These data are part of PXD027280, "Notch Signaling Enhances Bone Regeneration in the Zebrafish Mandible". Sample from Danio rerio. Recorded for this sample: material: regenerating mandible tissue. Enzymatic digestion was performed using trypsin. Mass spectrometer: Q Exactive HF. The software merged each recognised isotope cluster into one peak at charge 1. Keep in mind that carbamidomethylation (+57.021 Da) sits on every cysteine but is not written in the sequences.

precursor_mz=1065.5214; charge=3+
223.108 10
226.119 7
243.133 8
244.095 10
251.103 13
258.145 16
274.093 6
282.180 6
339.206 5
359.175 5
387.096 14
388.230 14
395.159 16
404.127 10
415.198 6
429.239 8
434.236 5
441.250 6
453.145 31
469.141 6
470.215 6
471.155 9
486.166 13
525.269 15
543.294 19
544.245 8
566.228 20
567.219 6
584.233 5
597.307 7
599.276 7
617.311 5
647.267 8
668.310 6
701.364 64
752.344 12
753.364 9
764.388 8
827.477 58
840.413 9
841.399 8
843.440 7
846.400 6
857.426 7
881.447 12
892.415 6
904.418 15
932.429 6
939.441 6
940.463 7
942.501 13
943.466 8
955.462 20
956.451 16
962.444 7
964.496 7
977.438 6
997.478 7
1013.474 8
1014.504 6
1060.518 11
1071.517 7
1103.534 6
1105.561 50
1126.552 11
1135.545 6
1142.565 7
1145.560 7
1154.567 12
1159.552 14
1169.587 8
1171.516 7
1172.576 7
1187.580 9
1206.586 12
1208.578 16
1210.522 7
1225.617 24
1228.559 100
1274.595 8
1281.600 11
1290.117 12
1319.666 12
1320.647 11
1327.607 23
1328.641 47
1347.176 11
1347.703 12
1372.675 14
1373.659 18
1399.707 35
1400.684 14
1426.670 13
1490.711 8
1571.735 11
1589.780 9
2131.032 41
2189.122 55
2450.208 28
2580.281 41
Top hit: QDCVLENFPVLEGHAIFASSVQEVSQYK
Est. probability: 90%
Elemental formula: C142H216N36O46S | Precursor mass error: +1.0 ppm | Cleavages seen: 12 of 27 | Source protein: Caspase-8 (casp20, B3DJZ5) | Stretches of unproven order: Q1-D2, V4-L5, N7-F8, P9-L11, E12-I16, S19-V21, E23-V24, S25-K28
Marked peaks: 244.10 (b2), 387.10 (b3-NH3), 404.13 (b3), 486.17 (b4-NH3), 525.27 (y4), 753.36 (y6), 846.40 (b15-H2O²⁺), 881.45 (y7), 940.46 (y17²⁺), 1154.57 (y10), 1208.58 (y11-NH3), 1225.62 (y11), 1290.12 (y23²⁺), 1372.68 (y12), 1426.67 (b12-H2O), 2189.12 (y20), 2450.21 (y22)